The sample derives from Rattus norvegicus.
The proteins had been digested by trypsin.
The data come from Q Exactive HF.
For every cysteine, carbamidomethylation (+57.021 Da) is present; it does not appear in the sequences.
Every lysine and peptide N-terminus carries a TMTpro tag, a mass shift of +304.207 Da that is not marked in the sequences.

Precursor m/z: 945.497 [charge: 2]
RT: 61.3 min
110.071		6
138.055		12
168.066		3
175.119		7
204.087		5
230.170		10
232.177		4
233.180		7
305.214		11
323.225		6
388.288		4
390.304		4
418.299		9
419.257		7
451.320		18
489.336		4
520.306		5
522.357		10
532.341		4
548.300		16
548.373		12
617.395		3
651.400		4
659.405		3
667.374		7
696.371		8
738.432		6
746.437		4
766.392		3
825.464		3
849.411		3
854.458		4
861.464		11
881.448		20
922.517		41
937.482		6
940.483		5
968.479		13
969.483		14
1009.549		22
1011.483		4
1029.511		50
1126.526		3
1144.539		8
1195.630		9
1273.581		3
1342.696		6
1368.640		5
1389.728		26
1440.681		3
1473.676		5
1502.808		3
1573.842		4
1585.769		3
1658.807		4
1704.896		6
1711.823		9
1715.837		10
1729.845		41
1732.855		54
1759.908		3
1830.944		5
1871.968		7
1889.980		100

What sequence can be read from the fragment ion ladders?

The 2+ precursor at m/z 945.497 corresponds to a neutral mass of 1888.979 Da.

Take water plus a proton (19.018) as the start and read the y series from the C-terminus:
y1 451.320: +432.302 = K(+304.21)
y2 522.357: +71.037 = A
y3 651.400: +129.043 = E
y4 738.432: +87.032 = S
y5 825.464: +87.032 = S
y6 922.517: +97.053 = P
y7 1009.549: +87.032 = S
y8 1195.630: +186.081 = W
y9 1342.696: +147.066 = F
From the last y ion up to MH+: 547.29 = maybe D + Q, or E + N, or G + W, after taking off the terminal +304.21; order not shown

b ions in order from the N-terminus, measured from a proton (1.007):
b1 419.257: +418.250 = N with the terminal +304.21
b2 548.300: +129.043 = E
b4 881.448: +333.148 = maybe F + W; order not shown
b5 968.479: +87.031 = S
b? 1368.640: +400.161 = a gap that this step does not resolve
What remains between the final b ion and the whole peptide (MH+, less water)? 503.34 = maybe A + K(+304.21); order not shown

NEFWSPSSEAK is the matched peptide, and its calculated mass is 1888.982 Da.

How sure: confident, 99%
Peak assignments: 1889.980 [parent], 922.517 [y6], 1009.549 [y7], 881.448 [b4], 451.320 [y1], 548.300 [b2], 969.483 [b5 iso1], 968.479 [b5], 305.214 [intact tag], 522.357 [y2], 1195.630 [y8], 667.374 [a3], 419.257 [b1], 738.432 [y4], 1342.696 [y9], 1368.640 [b9], 940.483 [a5], 520.306 [a2], 651.400 [y3], 825.464 [y5]